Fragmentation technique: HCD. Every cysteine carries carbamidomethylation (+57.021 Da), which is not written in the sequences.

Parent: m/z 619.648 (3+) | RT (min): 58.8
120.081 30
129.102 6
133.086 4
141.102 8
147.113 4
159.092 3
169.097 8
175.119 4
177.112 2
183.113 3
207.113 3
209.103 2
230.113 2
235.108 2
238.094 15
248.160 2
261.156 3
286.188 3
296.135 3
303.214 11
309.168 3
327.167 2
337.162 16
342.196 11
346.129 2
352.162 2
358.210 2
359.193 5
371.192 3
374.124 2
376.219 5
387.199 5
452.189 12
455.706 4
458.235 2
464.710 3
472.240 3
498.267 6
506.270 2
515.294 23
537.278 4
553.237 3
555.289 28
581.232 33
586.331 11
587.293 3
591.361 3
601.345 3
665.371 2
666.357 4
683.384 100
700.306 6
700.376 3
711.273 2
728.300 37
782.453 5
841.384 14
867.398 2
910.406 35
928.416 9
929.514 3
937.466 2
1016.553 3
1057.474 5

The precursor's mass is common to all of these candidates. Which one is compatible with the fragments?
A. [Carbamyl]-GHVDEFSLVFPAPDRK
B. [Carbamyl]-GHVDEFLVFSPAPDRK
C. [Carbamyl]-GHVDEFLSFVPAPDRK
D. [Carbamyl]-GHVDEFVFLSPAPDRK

C fits best. Series b and y, matched ions: 14 for A, 13 for B, 17 for C and 11 for D.

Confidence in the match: 99%
Explained peaks: 147.113 = y1 | 303.214 = y2 | 515.294 = y4 | 586.331 = y5 | 683.384 = y6 | 342.196 = y6++ | 782.453 = y7 | 929.514 = y8 | 1016.553 = y9 | 238.094 = b2 | 337.162 = b3 | 452.189 = b4 | 581.232 = b5 | 728.300 = b6 | 841.384 = b7 | 928.416 = b8 | 464.710 = b8++ | 129.102 = y1-H2O | 286.188 = y2-NH3 | 498.267 = y4-NH3 | 665.371 = y6-H2O | 666.357 = y6-NH3 | 910.406 = b8-H2O | 455.706 = b8-H2O++ | 1057.474 = b9-H2O | 309.168 = a3 | 553.237 = a5 | 700.306 = a6 | 141.102 = int PA-CO | 169.097 = int PA | 207.113 = int SF-CO | 235.108 = int SF | 352.162 = int HVD | 537.278 = int PAPDR | 120.081 = F immonium